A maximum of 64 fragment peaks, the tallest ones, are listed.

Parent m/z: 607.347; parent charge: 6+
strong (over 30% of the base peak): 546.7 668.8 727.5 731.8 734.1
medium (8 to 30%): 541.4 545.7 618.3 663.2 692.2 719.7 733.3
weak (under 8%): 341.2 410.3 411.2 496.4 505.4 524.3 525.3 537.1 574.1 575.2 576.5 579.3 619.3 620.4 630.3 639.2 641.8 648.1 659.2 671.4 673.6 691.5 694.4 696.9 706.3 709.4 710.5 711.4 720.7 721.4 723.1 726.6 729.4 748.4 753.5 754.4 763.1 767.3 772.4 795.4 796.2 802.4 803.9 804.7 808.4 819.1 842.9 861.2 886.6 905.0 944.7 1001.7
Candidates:
#1 NAPKNALPAERIADQKAVDAKLLPAIKAIPNMKE, 0.90
Modifications: none | Source protein: Large ribosomal subunit protein eL6 (rpl6, P79071) | Residues: 143-176 | Organism: Schizosaccharomyces pombe | Neutral mass: 3638.038 Da | Order taken from the database: N1-K4, N5-L7, P8-D14, Q15-D19, L23-K27, A28-I29, P30-E34
Labelled peaks: y5+ (618.3); y7+ (802.4); y12++ (663.2); y13++ (719.7); b4+ (411.2); b7+ (709.4); b14++ (731.8); b19+++ (668.8); b20+++ (692.2); y5+ iso1 (619.3)

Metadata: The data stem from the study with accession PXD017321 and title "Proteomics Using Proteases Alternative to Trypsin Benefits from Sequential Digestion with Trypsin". The biological source of the sample is Schizosaccharomyces pombe OY26. The sample: strain: oy26; material: whole cell lysate; extract: in-gel digest with GluC. The enzyme used for digestion was Glu-C. The instrument was LTQ Orbitrap Elite, and the fragmentation method was CID. Fragment tolerance: 0.5 m/z.